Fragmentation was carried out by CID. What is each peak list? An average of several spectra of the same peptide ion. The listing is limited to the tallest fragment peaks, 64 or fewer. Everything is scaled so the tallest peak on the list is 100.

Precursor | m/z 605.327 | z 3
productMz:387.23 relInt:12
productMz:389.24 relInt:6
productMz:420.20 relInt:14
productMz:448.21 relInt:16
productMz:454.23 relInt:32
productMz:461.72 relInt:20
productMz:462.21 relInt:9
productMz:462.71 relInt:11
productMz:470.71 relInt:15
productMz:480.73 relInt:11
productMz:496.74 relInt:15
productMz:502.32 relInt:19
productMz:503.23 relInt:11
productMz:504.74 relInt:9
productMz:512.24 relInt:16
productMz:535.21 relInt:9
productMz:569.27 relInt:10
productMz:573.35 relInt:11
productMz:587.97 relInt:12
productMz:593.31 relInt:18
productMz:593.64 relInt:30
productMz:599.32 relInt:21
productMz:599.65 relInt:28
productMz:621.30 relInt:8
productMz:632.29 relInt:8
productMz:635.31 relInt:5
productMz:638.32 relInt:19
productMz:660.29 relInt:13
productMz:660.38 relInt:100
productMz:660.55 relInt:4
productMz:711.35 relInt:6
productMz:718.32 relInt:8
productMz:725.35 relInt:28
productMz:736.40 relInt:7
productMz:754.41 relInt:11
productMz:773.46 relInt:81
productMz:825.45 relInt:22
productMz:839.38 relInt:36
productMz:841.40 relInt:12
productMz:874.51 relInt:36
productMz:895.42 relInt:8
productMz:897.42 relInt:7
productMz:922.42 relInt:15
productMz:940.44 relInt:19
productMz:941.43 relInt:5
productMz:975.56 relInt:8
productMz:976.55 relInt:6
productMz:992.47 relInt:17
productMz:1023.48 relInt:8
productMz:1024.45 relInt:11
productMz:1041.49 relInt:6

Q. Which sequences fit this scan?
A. {"KGGPNPSSNTTLSAILEK": 0.99}

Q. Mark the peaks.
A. y7++ at 387.23; y3 at 389.24; b9++ at 420.20; b5 at 454.23; b10-H2O++ at 461.72; b10-NH3++ at 462.21; b10-NH3++ 13C at 462.71; b10++ at 470.71; y4 at 502.32; b11-H2O++ at 512.24; b12-NH3++ at 569.27; y5 at 573.35; parent-H2O+++ at 599.32; parent-NH3+++ at 599.65; b13++ at 621.30; b7 at 638.32; y6 at 660.38; b8 at 725.35; y7 at 773.46; b9 at 839.38; y8 at 874.51; b10-H2O at 922.42; b10 at 940.44; b10 13C at 941.43; y9 at 975.56; y9 13C at 976.55; b11-NH3 at 1024.45; b11 at 1041.49